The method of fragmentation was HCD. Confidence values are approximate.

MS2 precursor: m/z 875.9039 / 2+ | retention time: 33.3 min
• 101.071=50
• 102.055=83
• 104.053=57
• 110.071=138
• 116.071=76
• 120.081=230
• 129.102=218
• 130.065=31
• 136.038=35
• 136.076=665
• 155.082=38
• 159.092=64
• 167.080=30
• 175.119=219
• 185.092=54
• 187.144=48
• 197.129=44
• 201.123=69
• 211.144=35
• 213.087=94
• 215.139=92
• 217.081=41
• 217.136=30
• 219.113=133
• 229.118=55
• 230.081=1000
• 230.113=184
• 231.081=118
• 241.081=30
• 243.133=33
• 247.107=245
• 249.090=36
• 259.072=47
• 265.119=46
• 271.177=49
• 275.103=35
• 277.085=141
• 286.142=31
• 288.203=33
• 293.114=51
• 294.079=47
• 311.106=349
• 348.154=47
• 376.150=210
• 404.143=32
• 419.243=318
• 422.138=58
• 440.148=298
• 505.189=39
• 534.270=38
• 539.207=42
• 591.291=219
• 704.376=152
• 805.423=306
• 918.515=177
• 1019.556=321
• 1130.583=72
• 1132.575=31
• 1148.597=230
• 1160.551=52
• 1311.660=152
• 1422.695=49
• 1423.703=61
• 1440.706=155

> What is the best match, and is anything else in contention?
YM(ox)EYETLTLGDMIR (confident, 99%)

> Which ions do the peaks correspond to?
175.12  y1
288.20  y2
419.24  y3
534.27  y4
591.29  y5
704.38  y6
805.42  y7
918.52  y8
1019.56  y9
1148.60  y10
1311.66  y11
1440.71  y12
311.11  b2
440.15  b3
271.18  y2-NH3
1130.58  y10-H2O
1422.70  y12-H2O
247.11  b2-CH4SO
376.15  b3-CH4SO
422.14  b3-H2O
187.14  internal-TL-CO
197.13  internal-TL-H2O
215.14  internal-TL
249.09  internal-M(ox)E-CO
265.12  internal-EY-CO
275.10  internal-EY-H2O
277.09  internal-M(ox)E
286.14  internal-LGD
293.11  internal-EY
102.06  E immonium
104.05  M immonium
136.08  Y immonium
1423.70  y12-H2O isotope

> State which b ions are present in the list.
b2 and b3.

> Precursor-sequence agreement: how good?
The m/z calculates to 875.9050, so the error is -1.2 ppm.